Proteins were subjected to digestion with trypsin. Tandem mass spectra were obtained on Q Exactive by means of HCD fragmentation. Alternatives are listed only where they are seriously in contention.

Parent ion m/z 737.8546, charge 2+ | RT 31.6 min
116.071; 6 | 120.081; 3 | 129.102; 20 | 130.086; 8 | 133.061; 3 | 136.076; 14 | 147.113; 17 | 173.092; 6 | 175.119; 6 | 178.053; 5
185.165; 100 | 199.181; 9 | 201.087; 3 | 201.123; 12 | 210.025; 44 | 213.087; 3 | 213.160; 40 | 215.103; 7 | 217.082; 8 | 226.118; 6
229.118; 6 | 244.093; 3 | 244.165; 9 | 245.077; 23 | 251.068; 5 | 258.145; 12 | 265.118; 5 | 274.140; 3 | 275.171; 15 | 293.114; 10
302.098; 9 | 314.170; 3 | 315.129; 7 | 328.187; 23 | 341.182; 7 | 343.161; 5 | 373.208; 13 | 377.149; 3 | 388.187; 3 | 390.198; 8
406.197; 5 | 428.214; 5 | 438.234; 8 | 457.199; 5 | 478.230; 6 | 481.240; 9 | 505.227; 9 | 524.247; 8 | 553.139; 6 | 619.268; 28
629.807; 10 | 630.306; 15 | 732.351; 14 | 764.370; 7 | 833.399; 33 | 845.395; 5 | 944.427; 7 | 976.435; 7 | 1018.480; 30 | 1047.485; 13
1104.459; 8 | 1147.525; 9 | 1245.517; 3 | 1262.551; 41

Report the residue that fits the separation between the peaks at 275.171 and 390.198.
Gap of 115.027 observed, consistent with residue mass 115.027 for aspartate (D).

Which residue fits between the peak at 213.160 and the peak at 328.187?
Spacing 115.027 -> aspartate (D), residue mass 115.027.

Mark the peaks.
a2 185.165
y11 1262.551
b2 213.160
y7 833.399
y9 1018.480
y5 619.268
b3 328.187
internal-DE 245.077
y1-H2O 129.102
y1 147.113
y2 275.171
y6 732.351
y2-NH3 258.145
y10 1147.525
y4 505.227
internal-DEG 302.098
internal-DE-CO 217.082
y3 390.198
y1-NH3 130.086
internal-VD 215.103
y8-NH3 944.427
internal-EGQ 315.129
internal-LND 343.161
internal-DQ 244.093
y11-NH3 1245.517

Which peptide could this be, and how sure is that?
1. LVDEGQTLNDDQK 0.99

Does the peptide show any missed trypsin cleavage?
No missed sites.

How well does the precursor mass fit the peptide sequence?
The error is 0.0 ppm, given a calculated m/z of 737.8546.

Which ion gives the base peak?
Ion a2 is the peak at m/z 185.165: the first 2 residues (LV), charge 1+, minus CO.